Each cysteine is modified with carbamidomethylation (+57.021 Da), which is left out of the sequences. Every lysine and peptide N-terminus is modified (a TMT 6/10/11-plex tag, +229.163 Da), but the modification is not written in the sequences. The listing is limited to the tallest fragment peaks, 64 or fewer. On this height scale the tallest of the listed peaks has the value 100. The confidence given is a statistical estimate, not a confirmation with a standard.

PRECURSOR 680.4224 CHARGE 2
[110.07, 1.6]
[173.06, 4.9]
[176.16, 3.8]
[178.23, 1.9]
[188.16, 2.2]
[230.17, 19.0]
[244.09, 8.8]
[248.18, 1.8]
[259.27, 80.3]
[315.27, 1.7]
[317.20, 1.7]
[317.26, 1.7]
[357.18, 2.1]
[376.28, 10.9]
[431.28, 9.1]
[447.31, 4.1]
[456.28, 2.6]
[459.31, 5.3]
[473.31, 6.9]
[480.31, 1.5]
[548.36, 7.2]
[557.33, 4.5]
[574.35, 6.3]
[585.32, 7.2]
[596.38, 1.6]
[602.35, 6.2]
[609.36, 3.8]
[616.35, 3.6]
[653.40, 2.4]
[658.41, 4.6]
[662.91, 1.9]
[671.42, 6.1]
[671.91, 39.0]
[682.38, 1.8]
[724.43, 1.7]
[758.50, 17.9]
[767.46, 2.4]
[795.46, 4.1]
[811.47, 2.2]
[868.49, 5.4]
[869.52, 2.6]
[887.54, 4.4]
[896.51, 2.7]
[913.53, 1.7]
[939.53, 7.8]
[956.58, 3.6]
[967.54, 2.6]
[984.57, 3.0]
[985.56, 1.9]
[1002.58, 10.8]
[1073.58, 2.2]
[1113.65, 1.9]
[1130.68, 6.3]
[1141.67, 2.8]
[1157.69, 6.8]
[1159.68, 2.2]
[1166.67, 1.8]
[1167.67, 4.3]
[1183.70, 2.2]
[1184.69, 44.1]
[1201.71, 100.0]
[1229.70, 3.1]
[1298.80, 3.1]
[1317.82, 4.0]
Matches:
* SREPITAK - 99%
Modified residues: only the fixed ones
Chemical formula: C54[13C]8H108N14[15N]2O17
Matched intensity: 30%
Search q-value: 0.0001
From protein: Ribose-phosphate pyrophosphokinase (prs, P14193)
Species: Bacillus subtilis
Observed mass: 1358.830 Da
Order taken from the database: P4-I5
Fragment ions: 230.17 is whole tag; 317.20 is b1; 376.28 is y1; 447.31 is y2; 456.28 is b2-NH3; 473.31 is b2; 548.36 is y3; 574.35 is a3; 585.32 is b3-NH3; 602.35 is b3; 671.42 is prec-H2O^2; 671.91 is prec-NH3^2; 682.38 is b4-NH3; 758.50 is y5; 795.46 is b5-NH3; 887.54 is y6; 896.51 is b6-NH3; 913.53 is b6; 956.58 is a7; 967.54 is b7-NH3; 984.57 is b7

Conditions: Sampled organism(s): Bacillus subtilis PY79. Sample conditions: strain: PY79; material: mature spores; extract: high pH reversed-phase peptide fraction; fraction: 4. Cleavage enzyme: trypsin. Spectra from Orbitrap Fusion.